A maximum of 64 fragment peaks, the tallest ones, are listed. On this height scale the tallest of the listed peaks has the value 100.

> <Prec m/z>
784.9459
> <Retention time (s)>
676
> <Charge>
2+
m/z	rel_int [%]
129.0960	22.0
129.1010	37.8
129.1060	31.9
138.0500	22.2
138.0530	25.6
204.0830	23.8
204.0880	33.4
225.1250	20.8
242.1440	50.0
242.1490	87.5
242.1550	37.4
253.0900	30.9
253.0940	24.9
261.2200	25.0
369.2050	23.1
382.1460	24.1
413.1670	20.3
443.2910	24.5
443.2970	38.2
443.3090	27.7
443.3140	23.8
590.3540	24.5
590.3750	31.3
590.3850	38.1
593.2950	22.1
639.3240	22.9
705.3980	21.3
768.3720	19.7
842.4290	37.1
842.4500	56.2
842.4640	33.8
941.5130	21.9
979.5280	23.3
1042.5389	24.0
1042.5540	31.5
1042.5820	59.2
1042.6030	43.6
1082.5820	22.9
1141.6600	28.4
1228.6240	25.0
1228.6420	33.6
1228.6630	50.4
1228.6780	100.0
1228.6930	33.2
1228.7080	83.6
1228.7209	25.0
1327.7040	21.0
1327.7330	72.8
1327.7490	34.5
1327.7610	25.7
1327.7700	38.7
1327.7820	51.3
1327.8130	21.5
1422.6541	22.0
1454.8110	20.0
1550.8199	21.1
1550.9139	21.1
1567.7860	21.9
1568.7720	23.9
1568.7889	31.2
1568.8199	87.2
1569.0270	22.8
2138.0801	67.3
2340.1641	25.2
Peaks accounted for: 443.2970 is y4 | 590.3750 is y5 +F | 705.3980 is y6 +D | 842.4500 is y7 +H | 941.5130 is y8 +V | 1042.5820 is y9 +T | 1141.6600 is y10 +V | 1228.6630 is y11 +S | 1327.7330 is y12 +V | 242.1490 is b2 +IQ | 979.5280 is b9 | 129.1010 is y1-H2O | 225.1250 is b2-NH3 | 639.3240 is b12-NH3(2+)
Candidate sequences:
1. IQVSVTVHDFPAKK [99%]
Theoretical neutral mass: 1567.8722 Da
Share of listed intensity explained: 26%
Protein's organism: Bos taurus
Stretches of unproven order: I1-Q2, P11-K14

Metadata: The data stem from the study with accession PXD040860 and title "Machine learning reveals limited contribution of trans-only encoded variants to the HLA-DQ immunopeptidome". Sample organism: Homo sapiens. No protease step here; the peptides were measured undigested. Instrument: TripleTOF 5600.